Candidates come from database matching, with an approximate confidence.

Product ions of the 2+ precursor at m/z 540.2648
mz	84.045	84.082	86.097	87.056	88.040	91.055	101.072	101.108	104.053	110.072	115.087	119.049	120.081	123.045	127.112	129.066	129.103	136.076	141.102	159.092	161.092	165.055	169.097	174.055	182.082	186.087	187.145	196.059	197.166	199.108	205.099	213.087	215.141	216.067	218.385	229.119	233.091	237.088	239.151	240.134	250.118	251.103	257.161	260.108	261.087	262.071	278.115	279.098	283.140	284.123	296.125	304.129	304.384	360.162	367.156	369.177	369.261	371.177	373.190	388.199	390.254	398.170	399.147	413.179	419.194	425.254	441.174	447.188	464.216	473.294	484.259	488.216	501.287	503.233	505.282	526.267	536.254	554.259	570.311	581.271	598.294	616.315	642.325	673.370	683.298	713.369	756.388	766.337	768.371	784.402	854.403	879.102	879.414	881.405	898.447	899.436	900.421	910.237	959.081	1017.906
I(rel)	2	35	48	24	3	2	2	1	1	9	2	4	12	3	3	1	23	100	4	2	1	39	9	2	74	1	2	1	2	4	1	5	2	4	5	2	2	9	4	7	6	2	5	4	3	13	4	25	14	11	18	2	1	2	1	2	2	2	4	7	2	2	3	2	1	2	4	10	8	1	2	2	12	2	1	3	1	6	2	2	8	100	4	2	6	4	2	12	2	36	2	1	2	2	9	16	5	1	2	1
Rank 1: KQMLDPANY
Est. probability: 0.99
Chemical formula: C47H74N12O15S; Monoisotopic mass: 1078.5117 Da; Bond coverage: 7 of 8; Neutral mass: 1078.515 Da
Matched peaks:
182.082,y1
296.125,y2
464.216,y4
257.161,b2
388.199,b3
501.287,b4
616.315,b5
713.369,b6
784.402,b7
898.447,b8
278.115,y2-H2O
279.098,y2-NH3
447.188,y4-NH3
239.151,b2-H2O
240.134,b2-NH3
371.177,b3-NH3
484.259,b4-NH3
101.108,a1
473.294,a4
141.102,internal PA-CO
169.097,internal PA
186.087,internal AN
213.087,internal DP
229.119,internal LD
260.108,internal QM
283.140,internal PAN
284.123,internal DPA
360.162,internal MLD
373.190,internal QML
398.170,internal DPAN
488.216,internal QMLD
84.045,immonium Q-NH3
84.082,immonium K-NH3
86.097,immonium L/I
87.056,immonium N
88.040,immonium D
101.072,immonium Q
104.053,immonium M
136.076,immonium Y

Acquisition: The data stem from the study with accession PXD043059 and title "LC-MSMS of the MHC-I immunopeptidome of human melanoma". Organism(s): Homo sapiens. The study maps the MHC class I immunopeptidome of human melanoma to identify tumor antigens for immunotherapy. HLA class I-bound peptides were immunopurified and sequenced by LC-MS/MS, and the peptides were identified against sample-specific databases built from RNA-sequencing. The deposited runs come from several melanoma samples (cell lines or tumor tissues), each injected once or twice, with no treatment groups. Experimental condition: extract: MHC class I immunoprecipitated peptides. No protease was used to prepare these peptides. For these measurements the instrument was orbitrap.